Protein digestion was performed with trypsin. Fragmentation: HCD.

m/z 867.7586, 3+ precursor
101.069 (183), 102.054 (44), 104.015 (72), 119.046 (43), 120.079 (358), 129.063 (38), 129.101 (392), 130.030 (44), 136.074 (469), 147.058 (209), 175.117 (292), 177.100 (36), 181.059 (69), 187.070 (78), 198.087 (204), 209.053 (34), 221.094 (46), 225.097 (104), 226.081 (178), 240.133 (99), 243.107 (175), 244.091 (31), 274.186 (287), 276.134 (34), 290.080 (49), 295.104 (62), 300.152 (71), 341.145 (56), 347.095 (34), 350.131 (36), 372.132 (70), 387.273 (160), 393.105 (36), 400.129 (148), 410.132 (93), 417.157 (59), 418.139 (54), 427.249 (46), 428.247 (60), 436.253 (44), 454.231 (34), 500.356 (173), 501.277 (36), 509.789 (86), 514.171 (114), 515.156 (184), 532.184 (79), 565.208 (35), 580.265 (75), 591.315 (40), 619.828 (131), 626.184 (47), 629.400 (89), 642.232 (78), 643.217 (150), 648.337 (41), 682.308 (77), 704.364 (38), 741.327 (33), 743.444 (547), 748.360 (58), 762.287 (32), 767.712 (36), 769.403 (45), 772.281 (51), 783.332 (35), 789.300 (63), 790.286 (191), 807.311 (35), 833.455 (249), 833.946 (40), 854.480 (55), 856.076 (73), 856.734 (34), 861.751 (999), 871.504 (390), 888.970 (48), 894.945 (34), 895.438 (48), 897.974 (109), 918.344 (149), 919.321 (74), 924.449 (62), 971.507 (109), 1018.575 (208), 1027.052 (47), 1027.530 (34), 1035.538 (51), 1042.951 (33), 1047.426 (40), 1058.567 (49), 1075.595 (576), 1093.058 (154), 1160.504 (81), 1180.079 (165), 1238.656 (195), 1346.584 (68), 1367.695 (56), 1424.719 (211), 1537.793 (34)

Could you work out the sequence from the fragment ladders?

Since the precursor at m/z 867.7586 has charge 3+, its neutral mass is 2600.254 Da.

y ladder (C-terminus first), start = water + proton (19.018):
y1 175.117: +156.099 = R
y2 274.186: +99.069 = V
y3 387.273: +113.087 = L/I
y4 500.356: +113.083 = L/I
y5 629.400: +129.044 = E
y6 743.444: +114.044 = N
y7 871.504: +128.060 = Q
y8 1018.575: +147.071 = F
y9 1075.595: +57.020 = G
y10 1238.656: +163.061 = Y
y11 1367.695: +129.039 = E
y12 1424.719: +57.024 = G
y13 1537.793: +113.074 = L/I
Interval from the last y ion to the full peptide (MH+): 1063.47 = a gap of unknown composition

b fragments, read from the N-terminus, starting with one proton (1.007):
b2 243.107: +242.100 = a gap (could be N + Q, in either order)
b ion 417.157: +174.050 = maybe S + S
b ion 532.184: +115.027 = D
b ion 807.311: +275.127 = a gap (could be F + Q, or K + M(+15.99), in either order)

b 807.311 plus y 1537.793 differs from the neutral mass plus two protons by 257.16 = a gap (could be R + T, in either order)

What the steps support is [242.100][174.050]D[275.127][257.16]LGEYGFQNELLVR; they leave the rest open. L is written for L/I.

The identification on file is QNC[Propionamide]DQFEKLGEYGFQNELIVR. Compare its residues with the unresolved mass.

242.100: QN, 242.102 by calculation
174.050: C[Propionamide], 174.046 by calculation
275.127: QF, 275.127 by calculation
257.16: EK, 257.138 by calculation
The whole peptide comes to 2600.233 Da, against 2600.254 measured.

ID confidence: 90%
Peak identities:
101.069 a1
102.054 immonium E
120.079 immonium F
136.074 immonium Y
175.117 y1
187.070 int(GE)
221.094 int(YG)
225.097 b2-H2O
226.081 b2-NH3
243.107 b2
274.186 y2
276.134 int(QF)
290.080 int(C[Propionamide]D)
387.273 y3
400.129 b3-NH3
417.157 b3
418.139 int(C[Propionamide]DQ)
427.249 y7-H2O++
436.253 y7++
500.356 y4
501.277 y8-NH3++
509.789 y8++
514.171 b4-H2O
515.156 b4-NH3
532.184 b4
565.208 int(C[Propionamide]DQF)
580.265 b9-H2O++
619.828 y10++
629.400 y5
642.232 b5-H2O
643.217 b5-NH3
682.308 b11++
743.444 y6
769.403 y13++
783.332 b13-H2O++
789.300 b6-H2O
790.286 b6-NH3
807.311 b6
833.455 y14++
854.480 y7-NH3
861.751 precursor-H2O+++
871.504 y7
888.970 y15-H2O++
897.974 y15++
918.344 b7-H2O
919.321 b7-NH3
971.507 y16++
1018.575 y8
1035.538 y17++
1042.951 b17-NH3++
1047.426 b8-NH3
1058.567 y9-NH3
1075.595 y9
1093.058 y18++
1160.504 b9-NH3
1180.079 y19++
1238.656 y10
1346.584 b11-NH3
1367.695 y11
1424.719 y12
1537.793 y13